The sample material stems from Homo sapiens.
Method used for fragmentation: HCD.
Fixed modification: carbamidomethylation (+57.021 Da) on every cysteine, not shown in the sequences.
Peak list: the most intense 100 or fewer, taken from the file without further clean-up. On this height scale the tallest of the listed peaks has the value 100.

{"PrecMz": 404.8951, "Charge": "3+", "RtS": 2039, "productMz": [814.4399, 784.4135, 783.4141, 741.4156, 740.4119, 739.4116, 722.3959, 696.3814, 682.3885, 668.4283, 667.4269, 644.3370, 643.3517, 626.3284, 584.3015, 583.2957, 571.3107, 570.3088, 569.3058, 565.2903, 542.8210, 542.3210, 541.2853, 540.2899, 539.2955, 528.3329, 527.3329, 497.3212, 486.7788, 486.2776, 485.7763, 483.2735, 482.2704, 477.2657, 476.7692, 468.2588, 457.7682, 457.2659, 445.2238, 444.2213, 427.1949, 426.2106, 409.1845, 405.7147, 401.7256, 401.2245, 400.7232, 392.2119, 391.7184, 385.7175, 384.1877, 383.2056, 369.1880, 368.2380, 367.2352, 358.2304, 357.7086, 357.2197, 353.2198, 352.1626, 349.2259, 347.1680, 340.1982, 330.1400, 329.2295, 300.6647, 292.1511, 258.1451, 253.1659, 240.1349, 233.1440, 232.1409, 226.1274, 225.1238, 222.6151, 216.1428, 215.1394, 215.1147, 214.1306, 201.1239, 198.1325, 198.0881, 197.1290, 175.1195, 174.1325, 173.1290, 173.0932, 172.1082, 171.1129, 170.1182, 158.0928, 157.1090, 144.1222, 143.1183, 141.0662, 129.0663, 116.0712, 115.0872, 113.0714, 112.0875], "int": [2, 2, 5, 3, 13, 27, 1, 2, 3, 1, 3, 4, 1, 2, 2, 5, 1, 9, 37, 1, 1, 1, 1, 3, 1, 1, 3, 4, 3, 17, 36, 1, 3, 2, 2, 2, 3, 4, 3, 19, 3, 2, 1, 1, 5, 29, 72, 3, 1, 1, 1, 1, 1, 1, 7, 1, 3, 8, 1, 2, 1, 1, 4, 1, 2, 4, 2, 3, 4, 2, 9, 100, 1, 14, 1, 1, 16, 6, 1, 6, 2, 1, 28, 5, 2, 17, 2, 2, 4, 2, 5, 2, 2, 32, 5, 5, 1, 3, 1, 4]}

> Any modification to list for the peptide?
No, none.

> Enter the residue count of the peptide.
It has 11 residues.

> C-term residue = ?
R, that is, arginine.

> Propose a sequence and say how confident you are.
ELGISLRPDGR
Posterior probability: 0.99
Lower-ranked matches: n/a

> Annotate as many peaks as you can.
| m/z | ion |
|---|---|
| 112.09 | R-NH3 immonium |
| 143.12 | int(LG-CO) |
| 144.12 | int(LG-CO) isotope |
| 157.11 | y1-H2O |
| 158.09 | y1-NH3 |
| 171.11 | int(LG) |
| 173.13 | int(IS-CO) |
| 174.13 | int(IS-CO) isotope |
| 175.12 | y1 |
| 201.12 | int(IS) |
| 214.13 | y2-H2O |
| 215.11 | y2-NH3 |
| 215.14 | a2 |
| 216.14 | a2 isotope |
| 222.62 | y4++ |
| 225.12 | b2-H2O |
| 226.13 | b2-H2O isotope |
| 232.14 | y2 |
| 233.14 | y2 isotope |
| 240.13 | int(GIS-H2O) |
| 258.15 | int(GIS) |
| 292.15 | y5-NH3++ |
| 300.66 | y5++ |
| 330.14 | y3-NH3 |
| 347.17 | y3 |
| 369.19 | int(RPD) |
| 391.72 | y7-H2O++ |
| 392.21 | y7-NH3++ |
| 400.72 | y7++ |
| 401.22 | y7++ isotope |
| 401.73 | y7++ 2nd isotope |
| 426.21 | y4-H2O |
| 427.19 | y4-NH3 |
| 444.22 | y4 |
| 445.22 | y4 isotope |
| 457.27 | y8++ |
| 457.77 | y8++ isotope |
| 476.77 | y9-H2O++ |
| 482.27 | int(LRPD) |
| 483.27 | int(LRPD) isotope |
| 485.78 | y9++ |
| 486.28 | y9++ isotope |
| 486.78 | y9++ 2nd isotope |
| 542.32 | y10++ |
| 542.82 | y10++ isotope |
| 583.30 | y5-NH3 |
| 584.30 | y5-NH3 isotope |
| 696.38 | y6-NH3 |
| 783.41 | y7-NH3 |
| 784.41 | y7-NH3 isotope |

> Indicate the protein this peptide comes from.
Phenazine biosynthesis-like domain-containing protein (PBLD, P30039), residues 261 to 271.